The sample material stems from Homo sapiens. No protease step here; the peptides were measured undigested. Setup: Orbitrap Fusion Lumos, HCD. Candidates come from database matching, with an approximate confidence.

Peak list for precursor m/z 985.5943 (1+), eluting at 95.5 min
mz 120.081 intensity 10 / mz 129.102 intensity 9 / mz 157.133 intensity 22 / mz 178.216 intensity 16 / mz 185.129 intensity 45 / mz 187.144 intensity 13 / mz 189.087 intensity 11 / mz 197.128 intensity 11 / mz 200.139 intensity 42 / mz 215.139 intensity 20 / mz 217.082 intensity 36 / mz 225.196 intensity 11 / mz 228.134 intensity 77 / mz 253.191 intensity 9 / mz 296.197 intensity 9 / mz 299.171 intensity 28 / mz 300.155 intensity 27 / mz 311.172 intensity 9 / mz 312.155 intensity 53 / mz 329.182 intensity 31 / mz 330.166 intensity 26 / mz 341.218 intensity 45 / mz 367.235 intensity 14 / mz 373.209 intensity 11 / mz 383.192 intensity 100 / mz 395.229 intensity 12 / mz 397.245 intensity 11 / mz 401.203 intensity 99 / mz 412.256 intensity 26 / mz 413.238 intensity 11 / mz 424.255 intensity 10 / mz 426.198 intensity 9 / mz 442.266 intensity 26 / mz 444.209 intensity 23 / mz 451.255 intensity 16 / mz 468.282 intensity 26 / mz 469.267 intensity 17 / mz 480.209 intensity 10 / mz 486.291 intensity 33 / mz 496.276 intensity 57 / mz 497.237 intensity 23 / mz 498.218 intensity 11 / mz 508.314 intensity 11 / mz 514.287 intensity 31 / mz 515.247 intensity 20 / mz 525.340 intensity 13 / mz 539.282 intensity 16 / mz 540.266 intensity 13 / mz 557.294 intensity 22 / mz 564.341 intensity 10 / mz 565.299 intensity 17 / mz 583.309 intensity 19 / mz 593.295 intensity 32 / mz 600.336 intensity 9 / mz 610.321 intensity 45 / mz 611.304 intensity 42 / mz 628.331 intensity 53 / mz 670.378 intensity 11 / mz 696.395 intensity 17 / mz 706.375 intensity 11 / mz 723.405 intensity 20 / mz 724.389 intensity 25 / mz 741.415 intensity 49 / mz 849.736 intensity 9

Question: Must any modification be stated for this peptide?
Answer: No, there is none to report.

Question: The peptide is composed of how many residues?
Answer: The peptide is 9 residues long.

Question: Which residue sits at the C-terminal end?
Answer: Leucine or isoleucine, symbol L/I.

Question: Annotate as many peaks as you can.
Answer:
185.129: b2 +AL
300.155: b3 +D
401.203: b4 +T
514.287: b5 +I
628.331: b6 +N
741.415: b7 +I
383.192: b4-H2O
496.276: b5-H2O
610.321: b6-H2O
611.304: b6-NH3
723.405: b7-H2O
724.389: b7-NH3
157.133: a2
373.209: a4
486.291: a5
600.336: a6
311.172: internal-TIN-H2O
312.155: internal-LDT-H2O
329.182: internal-TIN
330.166: internal-LDT
341.218: internal-INI
442.266: internal-TINI
444.209: internal-DTIN

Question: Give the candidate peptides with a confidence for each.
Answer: ALDTINILL [confident]